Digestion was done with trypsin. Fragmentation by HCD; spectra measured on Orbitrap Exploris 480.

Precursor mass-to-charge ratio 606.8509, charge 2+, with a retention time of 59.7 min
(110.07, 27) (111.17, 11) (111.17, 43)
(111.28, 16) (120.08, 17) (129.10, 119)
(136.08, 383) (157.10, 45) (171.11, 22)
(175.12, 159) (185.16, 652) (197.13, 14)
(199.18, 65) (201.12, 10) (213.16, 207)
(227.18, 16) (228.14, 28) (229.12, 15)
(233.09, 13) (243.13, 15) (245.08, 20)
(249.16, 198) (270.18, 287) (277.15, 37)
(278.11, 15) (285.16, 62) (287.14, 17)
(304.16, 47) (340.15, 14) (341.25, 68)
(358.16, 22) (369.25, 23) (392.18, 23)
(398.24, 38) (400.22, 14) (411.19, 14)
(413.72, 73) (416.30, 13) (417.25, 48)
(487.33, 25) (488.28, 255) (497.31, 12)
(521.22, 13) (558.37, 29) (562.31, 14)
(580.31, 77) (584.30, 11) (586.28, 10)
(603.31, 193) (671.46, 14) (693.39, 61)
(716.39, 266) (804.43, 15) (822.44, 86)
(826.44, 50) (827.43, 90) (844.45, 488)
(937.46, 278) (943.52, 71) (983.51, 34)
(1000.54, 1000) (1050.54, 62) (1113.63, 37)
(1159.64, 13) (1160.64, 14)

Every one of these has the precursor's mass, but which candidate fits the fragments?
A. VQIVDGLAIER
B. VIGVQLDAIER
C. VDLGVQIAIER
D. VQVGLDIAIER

Candidate B. Tally of matched b and y ions: 6 for A, 14 for B, 5 for C and 8 for D.

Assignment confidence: 99%
Annotated peaks:
y9	1000.54
a2	185.16
y7	844.45
b3	270.18
y6	716.39
y4	488.28
b2	213.16
y5	603.31
y1	175.12
internal GV-CO	129.10
y7-NH3	827.43
y7-H2O(2+)	413.72
y8	943.52
a4	341.25
internal GVQ	285.16
y7-H2O	826.44
y3	417.25
y2	304.16
internal GV	157.10
internal IGVQ	398.24
y10	1113.63
y9-NH3	983.51
internal VQ	228.14
b4	369.25
internal IG	171.11
y2-NH3	287.14
internal IE	243.13
internal LD	229.12
y3-NH3	400.22
b5	497.31
y5-NH3	586.28
internal LD-CO	201.12
Probable co-eluting peptide: YLDELYLER, 2+, precursor 607.31. Ions: b2 277.15, b3 392.18, b4 521.22, y4 580.31, y5 693.39, y6 822.44, y7 937.46, y8 1050.54